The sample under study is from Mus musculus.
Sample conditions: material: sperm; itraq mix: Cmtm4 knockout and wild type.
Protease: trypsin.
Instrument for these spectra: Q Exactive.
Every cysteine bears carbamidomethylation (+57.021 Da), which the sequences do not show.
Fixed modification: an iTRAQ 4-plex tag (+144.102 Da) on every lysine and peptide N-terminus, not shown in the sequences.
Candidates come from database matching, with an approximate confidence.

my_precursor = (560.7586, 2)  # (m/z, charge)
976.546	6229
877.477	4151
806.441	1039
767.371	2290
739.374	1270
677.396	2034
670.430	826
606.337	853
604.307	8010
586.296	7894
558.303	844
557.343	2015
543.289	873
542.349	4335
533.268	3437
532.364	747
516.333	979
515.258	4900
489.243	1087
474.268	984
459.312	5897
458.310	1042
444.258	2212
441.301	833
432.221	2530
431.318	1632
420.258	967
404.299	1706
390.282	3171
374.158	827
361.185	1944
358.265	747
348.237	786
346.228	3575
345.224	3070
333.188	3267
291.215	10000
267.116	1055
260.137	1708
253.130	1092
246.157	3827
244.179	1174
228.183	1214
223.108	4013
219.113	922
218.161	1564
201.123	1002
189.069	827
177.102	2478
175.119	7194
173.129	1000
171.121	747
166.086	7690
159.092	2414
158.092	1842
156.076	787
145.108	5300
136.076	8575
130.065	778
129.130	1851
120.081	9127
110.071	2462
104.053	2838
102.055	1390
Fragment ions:
m/z 166.086: y1 +F
m/z 223.108: y2 +G
m/z 260.137: b1 +D
m/z 361.185: b2 +T
m/z 432.221: b3 +A
m/z 533.268: b4 +T
m/z 604.307: b5 +A
m/z 767.371: b6 +Y
m/z 515.258: b4-H2O
m/z 586.296: b5-H2O
m/z 333.188: a2
m/z 739.374: a6
m/z 104.053: Imm-M
m/z 120.081: Imm-F
m/z 136.076: Imm-Y
m/z 145.108: cleaved tag
Interpretation: DTATAYMGF
Probability: 99%
Modified residues: only the fixed ones | Formula: C47[13C]3H73N10[15N]O16S | Calculated monoisotopic mass: 1119.5028 Da | Precursor mass error: -0.2 ppm | Intensity explained: 43% | Bonds covered: 8 of 8 | Source protein: LY6/PLAUR domain containing 9 (Lypd9, Q8C5Z9) | Location: 101-109 | Precursor neutral mass: 1119.503 Da | Specificity: one end was not made by the enzyme